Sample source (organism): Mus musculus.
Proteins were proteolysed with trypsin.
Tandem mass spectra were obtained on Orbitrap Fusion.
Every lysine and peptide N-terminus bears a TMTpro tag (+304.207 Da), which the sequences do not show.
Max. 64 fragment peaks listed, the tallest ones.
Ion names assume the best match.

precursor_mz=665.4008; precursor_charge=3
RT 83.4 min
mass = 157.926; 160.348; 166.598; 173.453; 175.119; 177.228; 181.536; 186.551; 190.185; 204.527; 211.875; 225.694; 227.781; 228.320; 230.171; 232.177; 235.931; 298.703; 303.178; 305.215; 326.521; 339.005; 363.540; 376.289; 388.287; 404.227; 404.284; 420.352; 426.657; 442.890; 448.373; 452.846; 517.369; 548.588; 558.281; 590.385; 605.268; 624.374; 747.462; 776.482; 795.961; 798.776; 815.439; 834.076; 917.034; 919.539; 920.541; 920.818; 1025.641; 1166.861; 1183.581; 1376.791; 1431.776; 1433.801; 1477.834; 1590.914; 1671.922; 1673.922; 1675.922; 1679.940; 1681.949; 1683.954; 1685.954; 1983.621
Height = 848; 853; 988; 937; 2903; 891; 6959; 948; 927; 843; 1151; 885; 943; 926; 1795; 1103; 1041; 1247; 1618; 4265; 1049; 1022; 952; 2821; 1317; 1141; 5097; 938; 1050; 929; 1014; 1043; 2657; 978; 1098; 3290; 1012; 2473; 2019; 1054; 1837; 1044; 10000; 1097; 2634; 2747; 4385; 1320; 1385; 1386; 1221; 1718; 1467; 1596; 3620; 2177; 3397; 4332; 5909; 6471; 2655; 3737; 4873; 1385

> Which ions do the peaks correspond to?
y1 = 175.119, y2 = 303.178, y3 = 404.227, y7 = 815.439, y8 2+ = 624.374, y9 = 1376.791, y10 = 1477.834, y11 = 1590.914, y11 2+ = 795.961, b1 = 404.284, b2 = 517.369, b4 = 747.462, b5 2+ = 590.385, a1 = 376.289, int(ITEK) = 776.482, cleaved tag = 305.215

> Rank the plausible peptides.
VITEKPSVQTQR, 0.99

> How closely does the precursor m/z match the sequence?
That is an error of -0.6 ppm, since the calculated m/z is 665.4012.

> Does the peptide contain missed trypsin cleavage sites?
No site was missed.

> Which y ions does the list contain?
y1, y2, y3, y7, y8, y9, y10 and y11.